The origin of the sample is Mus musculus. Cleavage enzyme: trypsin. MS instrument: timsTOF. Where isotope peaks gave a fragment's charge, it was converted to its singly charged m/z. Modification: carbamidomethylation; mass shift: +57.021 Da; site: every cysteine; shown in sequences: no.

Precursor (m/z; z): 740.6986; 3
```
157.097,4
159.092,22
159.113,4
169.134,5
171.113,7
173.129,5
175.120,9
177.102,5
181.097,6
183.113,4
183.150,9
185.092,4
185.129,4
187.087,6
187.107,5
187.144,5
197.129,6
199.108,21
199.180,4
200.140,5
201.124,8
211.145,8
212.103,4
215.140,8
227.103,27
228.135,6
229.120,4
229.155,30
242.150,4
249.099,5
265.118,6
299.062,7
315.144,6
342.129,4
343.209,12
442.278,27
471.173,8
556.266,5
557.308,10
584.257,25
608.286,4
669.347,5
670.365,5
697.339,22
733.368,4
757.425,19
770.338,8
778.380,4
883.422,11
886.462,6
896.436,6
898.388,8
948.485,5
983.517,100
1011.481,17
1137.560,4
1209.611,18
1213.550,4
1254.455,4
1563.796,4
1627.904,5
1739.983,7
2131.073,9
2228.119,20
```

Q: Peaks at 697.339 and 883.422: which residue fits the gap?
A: The gap is 186.083, which matches tryptophan (W), residue mass 186.079.

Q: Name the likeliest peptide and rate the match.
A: IPEDEIWQPEPESLDVPAR (high, 99%)

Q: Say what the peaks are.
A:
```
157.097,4 [unknown]
159.092,22 [Imm-W]
159.113,4 [unknown]
169.134,5 [internal-VP-CO]
171.113,7 [unknown]
173.129,5 [internal-SL-CO]
175.120,9 [y1]
177.102,5 [unknown]
181.097,6 [unknown]
183.113,4 [internal-SL-H2O]
183.150,9 [a2]
185.092,4 [unknown]
185.129,4 [unknown]
187.087,6 [unknown]
187.107,5 [unknown]
187.144,5 [unknown]
197.129,6 [internal-VP]
199.108,21 [internal-PE-CO]
199.180,4 [unknown]
200.140,5 [unknown]
201.124,8 [internal-SL]
211.145,8 [b2]
212.103,4 [unknown]
215.140,8 [unknown]
227.103,27 [internal-PE]
228.135,6 [unknown]
229.120,4 [internal-LD]
229.155,30 [unknown]
242.150,4 [unknown]
249.099,5 [unknown]
265.118,6 [unknown]
299.062,7 [unknown]
315.144,6 [internal-WQ]
342.129,4 [internal-PED]
343.209,12 [y3]
442.278,27 [y4]
471.173,8 [internal-PEDE]
556.266,5 [a5]
557.308,10 [y5]
584.257,25 [b5]
608.286,4 [unknown]
669.347,5 [y12²⁺]
670.365,5 [unknown]
697.339,22 [b6]
733.368,4 [unknown]
757.425,19 [y7]
770.338,8 [internal-PEDEIW]
778.380,4 [unknown]
883.422,11 [b7]
886.462,6 [y8]
896.436,6 [unknown]
898.388,8 [unknown]
948.485,5 [unknown]
983.517,100 [y9]
1011.481,17 [b8]
1137.560,4 [unknown]
1209.611,18 [y11]
1213.550,4 [unknown]
1254.455,4 [unknown]
1563.796,4 [unknown]
1627.904,5 [unknown]
1739.983,7 [unknown]
2131.073,9 [unknown]
2228.119,20 [unknown]
```

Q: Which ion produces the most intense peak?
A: The annotation at m/z 983.517 is y9, which stands for the last 9 residues (PESLDVPAR), charge 1+.